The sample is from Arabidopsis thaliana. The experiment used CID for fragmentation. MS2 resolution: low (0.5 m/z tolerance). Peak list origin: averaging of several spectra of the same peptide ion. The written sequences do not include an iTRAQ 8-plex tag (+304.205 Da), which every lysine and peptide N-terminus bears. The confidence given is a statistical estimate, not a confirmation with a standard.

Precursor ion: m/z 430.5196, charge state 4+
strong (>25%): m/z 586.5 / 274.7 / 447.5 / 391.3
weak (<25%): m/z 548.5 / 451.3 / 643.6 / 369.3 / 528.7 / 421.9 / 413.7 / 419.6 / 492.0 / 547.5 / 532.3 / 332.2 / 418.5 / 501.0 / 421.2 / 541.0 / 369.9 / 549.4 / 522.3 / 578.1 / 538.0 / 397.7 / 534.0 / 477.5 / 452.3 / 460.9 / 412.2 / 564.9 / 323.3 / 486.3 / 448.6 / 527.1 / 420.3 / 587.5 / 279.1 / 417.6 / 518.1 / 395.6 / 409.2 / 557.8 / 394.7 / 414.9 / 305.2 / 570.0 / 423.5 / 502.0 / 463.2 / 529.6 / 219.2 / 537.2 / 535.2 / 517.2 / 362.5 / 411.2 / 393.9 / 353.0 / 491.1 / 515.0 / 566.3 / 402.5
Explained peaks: 451.3 -> y1; 548.5 -> y2; 274.7 -> y2++; 413.7 -> y4++; 492.0 -> y6++; 369.3 -> b1++; 447.5 -> b3++; 528.7 -> b4++; 586.5 -> b5++; 452.3 -> y1 13C; 549.4 -> y2 13C
ID: KGVYDPK, probability 0.99
Mods: only the fixed ones; Matched intensity: 52%; Protein match: Malate dehydrogenase, chloroplastic (At3g47520, Q9SN86); Location: 216-222; Organism: Arabidopsis thaliana